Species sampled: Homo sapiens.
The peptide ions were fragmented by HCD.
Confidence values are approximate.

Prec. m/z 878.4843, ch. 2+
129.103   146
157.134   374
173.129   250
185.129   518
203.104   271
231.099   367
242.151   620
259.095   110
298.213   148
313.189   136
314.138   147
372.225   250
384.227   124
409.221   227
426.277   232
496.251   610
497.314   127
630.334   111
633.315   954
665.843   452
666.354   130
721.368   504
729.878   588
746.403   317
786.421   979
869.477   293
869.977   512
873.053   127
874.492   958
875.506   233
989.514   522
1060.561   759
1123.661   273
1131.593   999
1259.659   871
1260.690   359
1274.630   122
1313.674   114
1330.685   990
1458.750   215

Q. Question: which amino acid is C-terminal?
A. R (arginine).

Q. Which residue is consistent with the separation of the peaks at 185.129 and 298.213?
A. The residue mass of leucine or isoleucine (L/I) is 113.084, which matches the gap of 113.084.

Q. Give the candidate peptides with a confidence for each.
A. AILQAQAADKIHSSFR - 0.99

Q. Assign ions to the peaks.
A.
157.134: a2
185.129: b2
242.151: int(LQ)
298.213: b3
313.189: int(LQA)
409.221: y3
426.277: b4
496.251: y4
497.314: b5
630.334: y11 2+
633.315: y5
665.843: y12 2+
721.368: y13-NH3 2+
729.878: y13 2+
746.403: y6
786.421: y14 2+
869.477: precursor-H2O 2+
869.977: precursor-NH3 2+
874.492: y7
989.514: y8
1060.561: y9
1123.661: b11
1131.593: y10
1259.659: y11
1260.690: b12
1313.674: y12-NH3
1330.685: y12
1458.750: y13

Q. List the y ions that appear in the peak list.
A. y3, y4, y5, y6, y7, y8, y9, y10, y11, y12, y13 and y14.

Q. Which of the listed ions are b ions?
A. b2, b3, b4, b5, b11 and b12.

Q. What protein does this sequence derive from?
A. Plasminogen activator inhibitor 2 (SERPINB2, P05120), residues 93 to 108.